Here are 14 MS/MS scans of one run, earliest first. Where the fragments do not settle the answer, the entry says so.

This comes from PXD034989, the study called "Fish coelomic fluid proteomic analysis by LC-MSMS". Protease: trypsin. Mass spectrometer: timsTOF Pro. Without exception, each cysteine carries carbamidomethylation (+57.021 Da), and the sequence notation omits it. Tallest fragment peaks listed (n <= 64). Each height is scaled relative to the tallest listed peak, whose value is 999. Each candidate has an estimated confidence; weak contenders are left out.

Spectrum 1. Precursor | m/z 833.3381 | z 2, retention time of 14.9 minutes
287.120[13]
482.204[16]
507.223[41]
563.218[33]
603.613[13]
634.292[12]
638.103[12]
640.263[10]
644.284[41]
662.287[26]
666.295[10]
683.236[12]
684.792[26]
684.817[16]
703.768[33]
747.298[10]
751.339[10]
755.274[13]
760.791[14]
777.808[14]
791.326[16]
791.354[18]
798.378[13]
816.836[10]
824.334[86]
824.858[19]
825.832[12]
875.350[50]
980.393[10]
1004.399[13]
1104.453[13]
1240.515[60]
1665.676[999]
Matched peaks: 507.223 is y5, 563.218 is b6, 634.292 is a7, 644.284 is y6, 662.287 is b7, 684.792 is y13++, 791.326 is b8, 824.334 is precursor-H2O++, 875.350 is y8, 1004.399 is y9, 1240.515 is y11, 1665.676 is precursor
Proposed peptide: (pyro)-QGEGAHVECAHMDGGK
Confidence in the match: 0.90
Mods: cyclisation to pyroglutamate on the N-terminus
Measured neutral mass: 1664.662 Da

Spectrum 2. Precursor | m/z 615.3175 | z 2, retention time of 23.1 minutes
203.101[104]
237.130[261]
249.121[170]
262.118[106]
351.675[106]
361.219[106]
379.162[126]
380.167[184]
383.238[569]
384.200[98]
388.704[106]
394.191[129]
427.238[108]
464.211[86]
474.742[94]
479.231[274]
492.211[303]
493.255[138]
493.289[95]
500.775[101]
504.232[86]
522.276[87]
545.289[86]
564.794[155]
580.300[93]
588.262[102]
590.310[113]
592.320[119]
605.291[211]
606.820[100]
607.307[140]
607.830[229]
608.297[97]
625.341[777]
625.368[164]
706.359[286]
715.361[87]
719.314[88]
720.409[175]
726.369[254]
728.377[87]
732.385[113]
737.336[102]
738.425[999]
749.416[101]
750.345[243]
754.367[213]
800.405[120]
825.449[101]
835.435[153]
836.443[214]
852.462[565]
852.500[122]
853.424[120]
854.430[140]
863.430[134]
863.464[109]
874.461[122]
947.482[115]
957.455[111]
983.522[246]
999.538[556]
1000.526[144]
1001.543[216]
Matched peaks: 203.101 is a2, 380.167 is int(NQH), 383.238 is y3, 464.211 is a4, 492.211 is b4, 493.289 is y4-H2O, 564.794 is y9++, 588.262 is b5-NH3, 605.291 is b5, 625.341 is y5, 738.425 is y6, 835.435 is y7-NH3, 852.462 is y7, 999.538 is y8
Proposed peptide: TEFNLNQHVK
Confidence in the match: 0.99
Mods: none
Measured neutral mass: 1228.620 Da

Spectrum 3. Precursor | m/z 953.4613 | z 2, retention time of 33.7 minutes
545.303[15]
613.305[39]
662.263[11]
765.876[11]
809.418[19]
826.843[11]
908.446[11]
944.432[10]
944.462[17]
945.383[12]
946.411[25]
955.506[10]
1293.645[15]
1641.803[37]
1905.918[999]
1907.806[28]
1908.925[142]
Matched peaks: 613.305 is b5, 809.418 is b7, 944.462 is precursor-H2O++, 1293.645 is y12, 1641.803 is y15, 1905.918 is precursor
Proposed peptide: YTYGKPVM(ox)GSVTATVCR
Confidence in the match: 0.60
Close rivals: something unlisted, probability 0.40
Measured neutral mass: 1904.908 Da

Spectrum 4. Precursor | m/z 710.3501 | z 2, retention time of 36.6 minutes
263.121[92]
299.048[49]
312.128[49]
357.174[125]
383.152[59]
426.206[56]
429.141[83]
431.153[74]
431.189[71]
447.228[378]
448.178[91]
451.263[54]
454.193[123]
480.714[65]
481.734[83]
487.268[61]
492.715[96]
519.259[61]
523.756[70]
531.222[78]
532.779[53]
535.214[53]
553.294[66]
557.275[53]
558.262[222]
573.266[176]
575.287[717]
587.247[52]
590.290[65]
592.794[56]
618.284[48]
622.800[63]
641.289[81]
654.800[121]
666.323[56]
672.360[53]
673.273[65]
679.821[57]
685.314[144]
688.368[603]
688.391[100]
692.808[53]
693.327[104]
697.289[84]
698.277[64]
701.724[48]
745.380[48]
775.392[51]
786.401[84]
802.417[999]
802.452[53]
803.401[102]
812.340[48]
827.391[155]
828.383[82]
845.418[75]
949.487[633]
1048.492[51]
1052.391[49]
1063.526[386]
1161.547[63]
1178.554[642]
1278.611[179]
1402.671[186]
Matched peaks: 357.174 is b4, 447.228 is y4, 454.193 is b5-NH3, 523.756 is y9-NH3++, 557.275 is y5-H2O, 558.262 is y5-NH3, 575.287 is y5, 590.290 is a6, 618.284 is b6, 666.323 is y12-NH3++, 688.368 is y6, 802.417 is y7, 827.391 is b8-H2O, 828.383 is b8-NH3, 845.418 is b8, 949.487 is y8, 1063.526 is y9, 1161.547 is y10-NH3, 1178.554 is y10
Proposed peptide: AAVDNFNIQSNAR
Confidence in the match: 0.99
Mods: none
Measured neutral mass: 1418.686 Da

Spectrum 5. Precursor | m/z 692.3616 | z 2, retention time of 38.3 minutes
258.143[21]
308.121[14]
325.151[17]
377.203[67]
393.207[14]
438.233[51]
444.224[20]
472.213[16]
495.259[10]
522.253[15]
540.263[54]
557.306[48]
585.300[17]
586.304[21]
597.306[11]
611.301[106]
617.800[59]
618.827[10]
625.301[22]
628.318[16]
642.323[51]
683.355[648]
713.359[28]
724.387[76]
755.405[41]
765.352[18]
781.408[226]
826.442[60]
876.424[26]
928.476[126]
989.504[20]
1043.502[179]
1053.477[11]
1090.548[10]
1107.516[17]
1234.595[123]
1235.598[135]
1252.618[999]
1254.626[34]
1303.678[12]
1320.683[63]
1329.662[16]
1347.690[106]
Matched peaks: 258.143 is y2-H2O, 377.203 is y3, 495.259 is b9-H2O++, 522.253 is y4-H2O, 540.263 is y4, 585.300 is b5-H2O, 611.301 is y5, 642.323 is b6-H2O, 683.355 is precursor-H2O++, 724.387 is y6, 755.405 is b7-H2O, 781.408 is y7, 826.442 is b8-H2O, 989.504 is b9-H2O, 1090.548 is b10-H2O, 1252.618 is y11-H2O
Proposed peptide: IM(ox)KDVGLAYTEK
Confidence in the match: 0.90
Mods: oxidation on M2
Measured neutral mass: 1382.709 Da

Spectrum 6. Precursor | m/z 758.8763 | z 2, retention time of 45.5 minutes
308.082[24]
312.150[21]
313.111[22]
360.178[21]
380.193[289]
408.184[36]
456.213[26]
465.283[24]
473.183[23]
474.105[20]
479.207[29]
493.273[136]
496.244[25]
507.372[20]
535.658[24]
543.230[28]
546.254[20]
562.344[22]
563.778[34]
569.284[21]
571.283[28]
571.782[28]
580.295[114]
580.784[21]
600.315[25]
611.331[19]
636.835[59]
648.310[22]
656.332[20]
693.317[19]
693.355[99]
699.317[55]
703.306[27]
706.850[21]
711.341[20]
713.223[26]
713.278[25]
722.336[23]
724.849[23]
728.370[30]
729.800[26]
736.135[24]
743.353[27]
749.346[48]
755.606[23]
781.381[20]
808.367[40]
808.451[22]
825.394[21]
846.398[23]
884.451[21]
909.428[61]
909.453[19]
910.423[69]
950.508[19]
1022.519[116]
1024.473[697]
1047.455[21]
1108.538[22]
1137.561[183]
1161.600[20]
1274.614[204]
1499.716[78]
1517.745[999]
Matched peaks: 380.193 is b3, 465.283 is a4, 493.273 is b4, 546.254 is int(PLDGY), 569.284 is y10++, 693.317 is y12-H2O++, 699.317 is y6, 909.428 is y8-H2O, 910.423 is y8-H2O iso1, 1024.473 is y9, 1137.561 is y10, 1274.614 is y11
Proposed peptide: IEHIPLDGYSMNK
Confidence in the match: 0.90
Mods: none
Measured neutral mass: 1515.738 Da

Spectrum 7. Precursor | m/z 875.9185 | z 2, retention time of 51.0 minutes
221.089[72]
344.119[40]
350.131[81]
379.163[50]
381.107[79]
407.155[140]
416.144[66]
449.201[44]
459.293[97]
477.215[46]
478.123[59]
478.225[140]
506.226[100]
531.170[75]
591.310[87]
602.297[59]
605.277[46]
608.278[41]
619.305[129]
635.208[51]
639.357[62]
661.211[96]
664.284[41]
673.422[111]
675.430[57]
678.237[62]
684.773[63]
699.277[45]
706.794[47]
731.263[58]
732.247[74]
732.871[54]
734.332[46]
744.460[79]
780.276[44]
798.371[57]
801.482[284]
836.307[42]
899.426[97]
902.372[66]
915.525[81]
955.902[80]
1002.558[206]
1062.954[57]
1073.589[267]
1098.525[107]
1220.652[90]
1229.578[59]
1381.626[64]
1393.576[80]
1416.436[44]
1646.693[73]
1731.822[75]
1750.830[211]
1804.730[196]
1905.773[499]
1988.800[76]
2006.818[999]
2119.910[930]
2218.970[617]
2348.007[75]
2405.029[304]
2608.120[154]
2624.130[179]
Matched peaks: 416.144 is b4, 459.293 is y4, 531.170 is b5, 661.211 is b6-NH3, 673.422 is y6, 678.237 is b6, 731.263 is b7-H2O, 732.247 is b7-NH3, 732.871 is y14++, 744.460 is y7, 801.482 is y8, 836.307 is b8, 915.525 is y9, 1002.558 is y10, 1073.589 is y11, 1220.652 is y12, 1750.830 is precursor
Proposed peptide: GDNEDFASNGATLQLAK
Confidence in the match: 0.99
Mods: none
Measured neutral mass: 1749.822 Da
Probably co-isolated: GYGEVLTTCCGEAEAQTCFDTKK, charge 3, m/z 875.71; its peaks: 407.155 is b4, 506.226 is b5, 619.305 is b6, 899.426 is y7, 1098.525 is y9, 1804.730 is y15, 1905.773 is y16, 2006.818 is y17, 2119.910 is y18, 2218.970 is y19, 2348.007 is y20, 2405.029 is y21

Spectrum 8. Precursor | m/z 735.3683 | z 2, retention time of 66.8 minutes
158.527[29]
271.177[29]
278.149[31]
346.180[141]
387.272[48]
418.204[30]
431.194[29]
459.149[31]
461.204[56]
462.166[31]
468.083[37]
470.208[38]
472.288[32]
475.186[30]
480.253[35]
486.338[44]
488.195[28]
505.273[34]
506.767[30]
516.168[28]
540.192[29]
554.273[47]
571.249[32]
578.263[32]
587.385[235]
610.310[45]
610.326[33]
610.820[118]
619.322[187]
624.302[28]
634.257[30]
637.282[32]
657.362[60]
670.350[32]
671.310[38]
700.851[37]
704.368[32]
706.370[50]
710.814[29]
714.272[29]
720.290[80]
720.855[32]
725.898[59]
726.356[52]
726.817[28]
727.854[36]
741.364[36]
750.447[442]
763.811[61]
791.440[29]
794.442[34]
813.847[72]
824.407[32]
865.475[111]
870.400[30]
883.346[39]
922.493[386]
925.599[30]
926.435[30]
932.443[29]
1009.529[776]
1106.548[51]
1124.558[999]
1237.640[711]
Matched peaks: 271.177 is y2-NH3, 346.180 is b3, 387.272 is y3, 461.204 is b4, 486.338 is y4, 505.273 is y9++, 554.273 is y10-NH3++, 587.385 is y5, 610.326 is y11-H2O++, 619.322 is y11++, 720.290 is b7, 726.356 is precursor-H2O++, 750.447 is y6, 865.475 is y7, 883.346 is b8, 922.493 is y8, 1009.529 is y9, 1106.548 is y10-H2O, 1124.558 is y10, 1237.640 is y11
Proposed peptide: TMLDSGDYTVVLR
Confidence in the match: 0.99
Mods: none
Measured neutral mass: 1468.722 Da

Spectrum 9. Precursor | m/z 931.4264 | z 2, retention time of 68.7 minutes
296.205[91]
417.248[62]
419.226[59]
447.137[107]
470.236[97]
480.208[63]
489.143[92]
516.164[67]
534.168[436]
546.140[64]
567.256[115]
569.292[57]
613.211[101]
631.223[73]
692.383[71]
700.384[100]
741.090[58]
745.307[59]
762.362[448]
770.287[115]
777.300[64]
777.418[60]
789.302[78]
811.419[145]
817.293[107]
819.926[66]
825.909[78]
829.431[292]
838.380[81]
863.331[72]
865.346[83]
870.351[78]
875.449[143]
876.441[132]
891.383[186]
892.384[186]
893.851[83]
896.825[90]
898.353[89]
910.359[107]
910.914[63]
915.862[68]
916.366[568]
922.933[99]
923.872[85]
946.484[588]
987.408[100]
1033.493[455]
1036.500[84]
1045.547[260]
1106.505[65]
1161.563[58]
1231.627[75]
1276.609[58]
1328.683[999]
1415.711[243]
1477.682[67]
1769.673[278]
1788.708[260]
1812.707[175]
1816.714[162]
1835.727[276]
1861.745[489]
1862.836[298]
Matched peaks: 447.137 is b4, 470.236 is int(SPWV), 516.164 is b5-H2O, 534.168 is b5, 613.211 is b6-H2O, 631.223 is b6, 762.362 is y7, 789.302 is a7, 817.293 is b7, 875.449 is y8, 898.353 is b8-H2O, 916.366 is b8, 946.484 is y9, 987.408 is b9, 1045.547 is y10, 1231.627 is y11, 1328.683 is y12, 1415.711 is y13
Proposed peptide: DSEDSPWVAIDTAEQAK
Confidence in the match: 0.90
Mods: none
Measured neutral mass: 1860.838 Da

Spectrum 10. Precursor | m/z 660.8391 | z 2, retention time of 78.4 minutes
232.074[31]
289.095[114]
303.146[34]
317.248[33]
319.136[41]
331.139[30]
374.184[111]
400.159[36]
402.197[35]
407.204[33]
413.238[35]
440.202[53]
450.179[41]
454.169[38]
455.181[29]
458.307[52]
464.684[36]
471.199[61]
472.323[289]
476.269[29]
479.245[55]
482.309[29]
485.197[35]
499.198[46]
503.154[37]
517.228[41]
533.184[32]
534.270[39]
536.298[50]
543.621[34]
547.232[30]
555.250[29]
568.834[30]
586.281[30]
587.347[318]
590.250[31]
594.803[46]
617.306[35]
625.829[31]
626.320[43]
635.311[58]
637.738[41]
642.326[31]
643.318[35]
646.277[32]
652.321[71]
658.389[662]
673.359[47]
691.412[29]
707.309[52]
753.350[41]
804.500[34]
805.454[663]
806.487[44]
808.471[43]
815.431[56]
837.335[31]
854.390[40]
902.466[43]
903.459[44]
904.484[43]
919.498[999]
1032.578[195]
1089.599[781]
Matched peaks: 232.074 is b2, 289.095 is b3, 331.139 is int(CGL), 413.238 is int(ADLL), 472.323 is y4, 499.198 is b5-NH3, 536.298 is y10-H2O++, 587.347 is y5, 652.321 is precursor-NH3++, 658.389 is y6, 805.454 is y7, 902.466 is y8-NH3, 919.498 is y8, 1032.578 is y9, 1089.599 is y10
Proposed peptide: ACGLNFADLLAR
Confidence in the match: 0.98
Mods: only the fixed ones
Measured neutral mass: 1319.664 Da

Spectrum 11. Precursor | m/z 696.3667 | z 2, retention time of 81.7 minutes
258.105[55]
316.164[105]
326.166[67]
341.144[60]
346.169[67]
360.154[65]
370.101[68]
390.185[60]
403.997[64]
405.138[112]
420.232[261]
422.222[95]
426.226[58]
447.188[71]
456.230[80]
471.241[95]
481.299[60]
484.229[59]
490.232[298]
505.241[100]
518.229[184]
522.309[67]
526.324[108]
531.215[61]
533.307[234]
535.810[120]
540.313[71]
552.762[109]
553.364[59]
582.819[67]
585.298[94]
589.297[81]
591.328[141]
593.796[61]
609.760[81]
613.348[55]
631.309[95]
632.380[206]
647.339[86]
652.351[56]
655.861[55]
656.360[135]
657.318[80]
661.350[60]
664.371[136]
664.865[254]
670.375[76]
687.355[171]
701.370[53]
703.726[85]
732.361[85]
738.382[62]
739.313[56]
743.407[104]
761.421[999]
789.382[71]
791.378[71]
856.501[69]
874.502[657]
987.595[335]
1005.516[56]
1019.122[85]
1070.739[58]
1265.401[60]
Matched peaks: 258.105 is b3, 341.144 is b4-CH4SO, 405.138 is b4, 420.232 is y4, 447.188 is int(GEM(ox)L), 490.232 is a5, 518.229 is b5, 533.307 is y5, 631.309 is b6, 632.380 is y6, 687.355 is precursor-H2O++, 743.407 is y7-H2O, 761.421 is y7, 856.501 is y8-H2O, 874.502 is y8, 987.595 is y9
Proposed peptide: AGEM(ox)LLEVLAMAK
Confidence in the match: 0.99
Mods: oxidation on M4
Measured neutral mass: 1390.719 Da

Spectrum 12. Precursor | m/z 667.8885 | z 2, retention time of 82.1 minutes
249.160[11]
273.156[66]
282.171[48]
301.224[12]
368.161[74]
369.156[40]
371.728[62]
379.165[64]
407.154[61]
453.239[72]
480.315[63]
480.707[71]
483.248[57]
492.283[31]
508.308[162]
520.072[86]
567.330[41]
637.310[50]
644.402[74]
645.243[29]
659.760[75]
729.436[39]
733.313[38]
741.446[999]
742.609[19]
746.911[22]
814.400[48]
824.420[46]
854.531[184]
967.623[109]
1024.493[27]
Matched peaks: 368.161 is b3, 644.402 is y6, 741.446 is y7, 854.531 is y8, 967.623 is y9
Proposed peptide: YGFLLPPSLISK
Confidence in the match: 0.90
Mods: none
Measured neutral mass: 1333.762 Da

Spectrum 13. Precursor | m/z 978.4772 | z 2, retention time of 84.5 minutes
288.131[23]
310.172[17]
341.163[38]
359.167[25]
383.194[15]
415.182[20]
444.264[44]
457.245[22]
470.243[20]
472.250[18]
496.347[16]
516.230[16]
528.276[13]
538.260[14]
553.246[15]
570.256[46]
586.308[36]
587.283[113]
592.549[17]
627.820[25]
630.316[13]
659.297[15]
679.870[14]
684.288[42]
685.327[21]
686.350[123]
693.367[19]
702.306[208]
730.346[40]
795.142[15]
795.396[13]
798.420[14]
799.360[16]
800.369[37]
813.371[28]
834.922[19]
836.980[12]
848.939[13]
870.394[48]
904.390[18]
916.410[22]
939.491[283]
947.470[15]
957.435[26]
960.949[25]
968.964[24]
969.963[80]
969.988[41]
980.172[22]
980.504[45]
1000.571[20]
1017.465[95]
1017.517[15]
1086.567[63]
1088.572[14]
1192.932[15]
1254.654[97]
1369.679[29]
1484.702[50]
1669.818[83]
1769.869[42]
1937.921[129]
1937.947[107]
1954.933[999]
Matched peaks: 288.131 is b2, 310.172 is y2, 341.163 is b3-H2O, 359.167 is b3, 415.182 is int(ALDD), 457.245 is y3, 470.243 is y9++, 472.250 is b4, 528.276 is y4, 587.283 is b5, 627.820 is y12++, 684.288 is b6-H2O, 686.350 is y6, 702.306 is b6, 799.360 is b7, 834.922 is y16++, 870.394 is b8, 939.491 is y9, 969.963 is precursor-NH3++, 1017.465 is b9, 1086.567 is y10, 1254.654 is y12, 1369.679 is y13, 1484.702 is y14, 1769.869 is y17
Proposed peptide: WTALDDPAFPGVTGAFYK
Confidence in the match: 0.99
Mods: none
Measured neutral mass: 1954.940 Da

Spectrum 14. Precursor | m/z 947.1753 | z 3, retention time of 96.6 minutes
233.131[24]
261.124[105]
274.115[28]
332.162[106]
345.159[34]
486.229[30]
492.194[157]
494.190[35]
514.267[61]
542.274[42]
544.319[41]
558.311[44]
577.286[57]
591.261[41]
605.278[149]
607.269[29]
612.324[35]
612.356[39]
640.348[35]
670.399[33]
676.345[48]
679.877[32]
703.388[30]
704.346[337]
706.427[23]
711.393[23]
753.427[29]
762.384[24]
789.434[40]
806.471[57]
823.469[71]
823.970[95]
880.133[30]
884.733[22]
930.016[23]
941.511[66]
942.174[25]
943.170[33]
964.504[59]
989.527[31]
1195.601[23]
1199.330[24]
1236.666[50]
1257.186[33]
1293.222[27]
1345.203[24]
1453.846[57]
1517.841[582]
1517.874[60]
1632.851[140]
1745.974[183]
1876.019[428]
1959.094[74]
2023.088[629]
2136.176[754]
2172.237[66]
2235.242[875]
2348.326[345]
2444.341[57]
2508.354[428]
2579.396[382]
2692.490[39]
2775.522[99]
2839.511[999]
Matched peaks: 233.131 is a2, 261.124 is b2, 332.162 is b3, 345.159 is int(LAC), 492.194 is b4, 514.267 is int(PM(ox)GLV), 577.286 is a5, 605.278 is b5, 640.348 is b6-CH4SO, 704.346 is b6, 753.427 is b7-CH4SO, 806.471 is y7, 823.469 is y15++, 823.970 is y15++ iso1, 964.504 is b8, 1453.846 is y14-CH4SO, 1517.841 is y14, 1876.019 is y17, 1959.094 is y18-CH4SO, 2023.088 is y18, 2136.176 is y19, 2235.242 is y20, 2348.326 is y21, 2508.354 is y22, 2579.396 is y23, 2692.490 is y24, 2839.511 is precursor
Proposed peptide: M(ox)LACIVLFETKPPM(ox)GLVTTFANILK
Confidence in the match: 0.90
Mods: oxidation on M1 and oxidation on M14
Measured neutral mass: 2838.504 Da